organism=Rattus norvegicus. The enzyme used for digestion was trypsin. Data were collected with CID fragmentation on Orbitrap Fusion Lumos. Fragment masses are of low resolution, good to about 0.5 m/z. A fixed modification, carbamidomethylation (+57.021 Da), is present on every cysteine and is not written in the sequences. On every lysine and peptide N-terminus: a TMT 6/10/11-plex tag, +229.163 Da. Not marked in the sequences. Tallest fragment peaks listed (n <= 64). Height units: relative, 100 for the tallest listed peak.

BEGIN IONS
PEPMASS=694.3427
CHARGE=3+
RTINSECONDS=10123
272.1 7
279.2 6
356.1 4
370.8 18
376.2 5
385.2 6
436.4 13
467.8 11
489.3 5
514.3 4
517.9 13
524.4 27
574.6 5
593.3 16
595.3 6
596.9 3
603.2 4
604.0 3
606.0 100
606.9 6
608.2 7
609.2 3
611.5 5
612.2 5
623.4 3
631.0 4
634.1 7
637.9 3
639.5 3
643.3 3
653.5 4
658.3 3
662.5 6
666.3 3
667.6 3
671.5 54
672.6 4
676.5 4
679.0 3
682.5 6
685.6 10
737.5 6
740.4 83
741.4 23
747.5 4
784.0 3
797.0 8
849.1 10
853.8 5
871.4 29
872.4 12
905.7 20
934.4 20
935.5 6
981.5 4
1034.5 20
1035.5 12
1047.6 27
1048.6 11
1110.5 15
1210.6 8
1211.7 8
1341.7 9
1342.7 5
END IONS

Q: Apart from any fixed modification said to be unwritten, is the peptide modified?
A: No, none to report.

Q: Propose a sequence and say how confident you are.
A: SGYAPDGGLYMPEELPR, firm

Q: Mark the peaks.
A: 272.1 (y2+), 356.1 (b2-H2O+), 370.8 (y6++), 385.2 (y3+), 436.4 (y7++), 467.8 (b8++), 514.3 (y4+), 517.9 (y8++), 524.4 (b9++), 596.9 (b10-H2O++), 606.0 (b10++), 608.2 (b4+), 609.2 (b4+ isotope), 643.3 (y5+), 671.5 (b11++), 737.5 (y13++), 740.4 (y6+), 741.4 (y6+ isotope), 849.1 (b14++), 871.4 (y7+), 872.4 (y7+ isotope), 905.7 (b15++), 934.4 (b8+), 935.5 (b8+ isotope), 1034.5 (y8+), 1035.5 (y8+ isotope), 1047.6 (b9+), 1048.6 (b9+ isotope), 1210.6 (b10+), 1341.7 (b11+), 1342.7 (b11+ isotope)